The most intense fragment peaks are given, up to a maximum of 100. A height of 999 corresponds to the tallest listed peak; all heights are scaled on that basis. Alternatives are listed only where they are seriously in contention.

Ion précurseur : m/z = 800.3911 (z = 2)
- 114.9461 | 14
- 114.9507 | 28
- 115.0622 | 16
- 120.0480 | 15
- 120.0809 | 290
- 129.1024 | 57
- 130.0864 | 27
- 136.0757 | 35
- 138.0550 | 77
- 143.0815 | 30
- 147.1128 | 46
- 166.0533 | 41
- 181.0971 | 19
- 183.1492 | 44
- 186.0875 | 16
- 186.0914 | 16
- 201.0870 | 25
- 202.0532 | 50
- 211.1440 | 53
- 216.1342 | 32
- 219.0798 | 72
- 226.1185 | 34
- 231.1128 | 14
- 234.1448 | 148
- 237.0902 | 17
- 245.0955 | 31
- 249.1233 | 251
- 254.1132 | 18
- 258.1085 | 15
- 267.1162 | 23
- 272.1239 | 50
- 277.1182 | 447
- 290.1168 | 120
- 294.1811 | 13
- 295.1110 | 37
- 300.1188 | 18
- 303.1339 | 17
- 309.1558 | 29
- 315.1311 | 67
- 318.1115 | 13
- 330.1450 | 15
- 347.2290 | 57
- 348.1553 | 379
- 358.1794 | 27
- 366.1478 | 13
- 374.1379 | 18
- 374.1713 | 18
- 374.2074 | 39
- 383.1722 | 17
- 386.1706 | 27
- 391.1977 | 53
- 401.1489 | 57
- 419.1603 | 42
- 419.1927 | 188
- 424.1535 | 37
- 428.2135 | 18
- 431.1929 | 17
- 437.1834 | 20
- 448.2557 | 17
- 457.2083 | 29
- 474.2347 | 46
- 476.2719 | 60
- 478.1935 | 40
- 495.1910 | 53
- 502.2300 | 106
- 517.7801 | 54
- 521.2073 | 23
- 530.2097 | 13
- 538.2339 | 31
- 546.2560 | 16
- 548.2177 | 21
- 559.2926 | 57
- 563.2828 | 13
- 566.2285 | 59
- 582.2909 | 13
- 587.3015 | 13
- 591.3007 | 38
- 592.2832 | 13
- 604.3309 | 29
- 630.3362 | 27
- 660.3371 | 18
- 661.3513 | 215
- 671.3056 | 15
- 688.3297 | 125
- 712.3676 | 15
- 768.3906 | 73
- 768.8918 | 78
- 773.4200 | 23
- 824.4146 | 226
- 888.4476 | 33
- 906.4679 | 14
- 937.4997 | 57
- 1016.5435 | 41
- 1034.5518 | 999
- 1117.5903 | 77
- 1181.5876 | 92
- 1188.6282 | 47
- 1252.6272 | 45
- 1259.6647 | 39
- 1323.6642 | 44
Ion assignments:
* 1034.5518 = y9+
* 277.1182 = b2+
* 348.1553 = b3+
* 120.0809 = F immonium
* 249.1233 = a2+
* 824.4146 = y7+
* 661.3513 = y6+
* 419.1927 = b4+
* 234.1448 = y2+
* 688.3297 = int PLYGNE(me)
* 290.1168 = int AAM(ox)
* 502.2300 = b5-CH4SO+
* 1181.5876 = y10+
* 768.8918 = precursor-CH4SO++ isotope
* 1117.5903 = y10-CH4SO+
* 768.3906 = precursor-CH4SO++
* 219.0798 = int AM(ox)
* 315.1311 = int GNE(me)
* 566.2285 = b5+
* 347.2290 = y3+
* 129.1024 = y1-H2O+
* 937.4997 = y8+
* 517.7801 = y9++
* 391.1977 = a4+
* 211.1440 = int PL
* 272.1239 = int EAA
* 1188.6282 = y11-CH4SO+
* 147.1128 = y1+
* 1252.6272 = y11+
* 1323.6642 = y12+
* 183.1492 = int PL-CO
* 419.1603 = int EAAM(ox)
* 1016.5435 = y9-H2O+
* 478.1935 = int YGNE(me)
* 374.2074 = int PLY
* 1259.6647 = y12-CH4SO+
* 591.3007 = y10++
* 136.0757 = Y immonium
* 216.1342 = y2-H2O+
* 245.0955 = int M(ox)P
* 538.2339 = a5+
* 143.0815 = int AA
* 604.3309 = y5+
* 358.1794 = int M(ox)PL
* 130.0864 = y1-NH3+
* 201.0870 = int EA
* 548.2177 = b5-H2O+
* 254.1132 = int EAA-H2O
* 428.2135 = int GNE(me)I
* 330.1450 = b3-H2O+
* 258.1085 = int NE(me)
* 712.3676 = b7-CH4SO+
* 587.3015 = y5-NH3+
* 582.2909 = y10-H2O++
Plausible peptides:
  FEAAM(ox)PLYGNE(me)ISK	60%
Measured neutral mass: 1598.768 Da

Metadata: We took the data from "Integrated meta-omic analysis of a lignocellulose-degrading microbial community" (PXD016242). Sample details: organism: SEM1b microbial consortium (Ruminiclostridium thermocellum, Coprothermobacter proteolyticus, Methanothermobacter thermautotrophicus and others); material: cells from culture; medium: spruce cellulose medium; time: 23 h. Peptides were generated by digestion with trypsin. Fragment spectra were generated by HCD and measured on Q Exactive.